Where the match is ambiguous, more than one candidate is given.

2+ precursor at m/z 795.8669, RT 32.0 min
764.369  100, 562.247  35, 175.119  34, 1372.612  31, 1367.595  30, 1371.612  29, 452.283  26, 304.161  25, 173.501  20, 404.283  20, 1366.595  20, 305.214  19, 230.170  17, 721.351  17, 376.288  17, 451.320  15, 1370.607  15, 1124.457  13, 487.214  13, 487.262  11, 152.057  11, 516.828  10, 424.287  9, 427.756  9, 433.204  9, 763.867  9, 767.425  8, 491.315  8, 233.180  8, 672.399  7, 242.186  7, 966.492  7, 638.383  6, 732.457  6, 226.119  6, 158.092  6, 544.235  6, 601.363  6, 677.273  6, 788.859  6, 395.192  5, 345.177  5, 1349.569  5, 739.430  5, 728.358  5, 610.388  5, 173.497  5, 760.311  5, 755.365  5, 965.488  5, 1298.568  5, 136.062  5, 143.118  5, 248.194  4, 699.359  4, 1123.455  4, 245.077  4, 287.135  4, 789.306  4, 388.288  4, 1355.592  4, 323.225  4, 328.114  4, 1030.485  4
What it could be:
1. (+304.21)-VSFEM(+15.99)DEEER	0.99
Chemical formula: C60[13C]7H104N14[15N]2O26S | Theoretical neutral mass: 1589.7204 Da | Cleavages seen: 9 of 9 | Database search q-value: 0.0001 | Source protein: MICOS complex subunit Mic25 (Chchd6, D4A7N1) | Taxon: Rattus norvegicus | Residues whose order the peaks leave open: none
Peak annotations:
y1-NH3+ 158.092
y1+ 175.119
y2-NH3+ 287.135
y2+ 304.161
whole tag 305.214
a1+ 376.288
b1+ 404.283
y3+ 433.204
b2+ 491.315
y4-H2O+ 544.235
y4+ 562.247
a3+ 610.388
b3+ 638.383
y5+ 677.273
a4+ 739.430
y6-CH4SO+ 760.311
parent-CH4SO++ 763.867
b4+ 767.425
b6-CH4SO+ 965.488
y9-CH4SO+ 1123.455

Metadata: The sample under study is from Rattus norvegicus. The sample: material: whole brain. Digestion enzyme: trypsin. The spectra come from Orbitrap Fusion, and fragmentation was by HCD.